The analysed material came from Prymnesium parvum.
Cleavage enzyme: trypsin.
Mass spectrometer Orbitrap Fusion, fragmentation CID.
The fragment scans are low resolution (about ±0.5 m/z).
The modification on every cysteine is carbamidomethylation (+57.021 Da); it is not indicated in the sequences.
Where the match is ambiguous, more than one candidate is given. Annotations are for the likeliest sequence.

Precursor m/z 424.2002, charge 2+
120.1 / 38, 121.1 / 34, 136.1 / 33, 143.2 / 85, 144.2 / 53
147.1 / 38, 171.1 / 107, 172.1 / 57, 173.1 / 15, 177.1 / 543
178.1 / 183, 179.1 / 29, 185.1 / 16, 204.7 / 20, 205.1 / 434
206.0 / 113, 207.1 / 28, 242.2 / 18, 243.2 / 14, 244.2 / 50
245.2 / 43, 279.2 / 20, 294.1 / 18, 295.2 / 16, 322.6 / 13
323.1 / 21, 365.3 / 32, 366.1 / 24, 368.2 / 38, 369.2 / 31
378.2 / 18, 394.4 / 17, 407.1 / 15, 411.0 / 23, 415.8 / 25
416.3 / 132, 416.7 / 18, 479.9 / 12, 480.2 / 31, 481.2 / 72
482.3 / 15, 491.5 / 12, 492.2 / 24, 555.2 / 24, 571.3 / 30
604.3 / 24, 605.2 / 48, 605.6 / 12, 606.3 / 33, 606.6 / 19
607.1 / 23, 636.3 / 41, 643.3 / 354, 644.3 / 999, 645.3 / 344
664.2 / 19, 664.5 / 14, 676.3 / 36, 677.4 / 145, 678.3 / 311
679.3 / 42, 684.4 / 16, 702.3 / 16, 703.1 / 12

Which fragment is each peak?
147.1 y(1) +K, 365.3 y(3) +AF, 480.2 y(4) +D, 643.3 y(5) +Y, 205.1 b(2) +GF, 368.2 b(3) +Y, 177.1 a(2), 120.1 immonium F, 136.1 immonium Y

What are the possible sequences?
GFYDAFK (95%)

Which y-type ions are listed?
y1, y3, y4 and y5.

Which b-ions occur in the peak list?
b2 and b3.